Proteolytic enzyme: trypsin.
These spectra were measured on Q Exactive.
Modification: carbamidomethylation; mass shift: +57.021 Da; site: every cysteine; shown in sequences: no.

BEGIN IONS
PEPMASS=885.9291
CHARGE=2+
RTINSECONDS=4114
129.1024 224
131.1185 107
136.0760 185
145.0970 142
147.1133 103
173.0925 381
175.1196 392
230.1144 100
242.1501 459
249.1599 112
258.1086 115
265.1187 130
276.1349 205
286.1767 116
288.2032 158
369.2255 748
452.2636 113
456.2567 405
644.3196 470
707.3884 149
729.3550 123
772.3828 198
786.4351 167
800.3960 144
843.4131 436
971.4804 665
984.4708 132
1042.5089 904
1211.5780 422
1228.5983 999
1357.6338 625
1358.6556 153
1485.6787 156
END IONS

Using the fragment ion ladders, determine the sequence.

With m/z 885.9291 and charge 2+, the precursor has a neutral mass of 1769.844 Da.

Series: y; read from: C-terminus; start: water plus a proton (19.018):
y1 175.1196: +156.1018 = R
y3 369.2255: +194.1059 = maybe P + P
y4 456.2567: +87.0312 = S
y6 644.3196: +188.0629 = a gap that may be G + M, or S + T (this step gives no order)
y7 772.3828: +128.0632 = Q
y8 843.4131: +71.0303 = A
y9 971.4804: +128.0673 = Q
y10 1042.5089: +71.0285 = A
y11 1228.5983: +186.0894 = W
y12 1357.6338: +129.0355 = E
y13 1485.6787: +128.0449 = Q
Gap between the last y ion and the whole peptide (MH+): 285.17 = unidentified residues

The b series is read from the N-terminus and starts from a proton (1.007):
b2 173.0925: +172.0852 = a gap that may be A + T (this step gives no order)
b3 286.1767: +113.0842 = L/I
b 729.3550: +443.1783 = unidentified residues
b 800.3960: +71.0410 = A

Reading, N- to C-terminus: (172.0852 Da)LQEWAQAQ(188.0629 Da)S(194.1059 Da)R (unresolved stretches are given as masses). L = Leu or Ile.

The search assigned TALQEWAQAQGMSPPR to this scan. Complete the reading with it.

TA accounts for the 172.0852 gap (calc. 172.085).
GM accounts for the 188.0629 gap (calc. 188.062).
PP accounts for the 194.1059 gap (calc. 194.106).
Calculated mass 1769.852 Da; observed 1769.844 Da.

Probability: 90%
Annotated peaks:
- 175.12: y1
- 369.23: y3
- 456.26: y4
- 644.32: y6
- 772.38: y7
- 843.41: y8
- 971.48: y9
- 1042.51: y10
- 1228.60: y11
- 1357.63: y12
- 1485.68: y13
- 173.09: b2
- 286.18: b3
- 729.36: b6
- 800.40: b7
- 1211.58: y11-NH3
- 145.10: a2
- 230.11: internal QE-CO
- 242.15: internal LQ
- 258.11: internal QE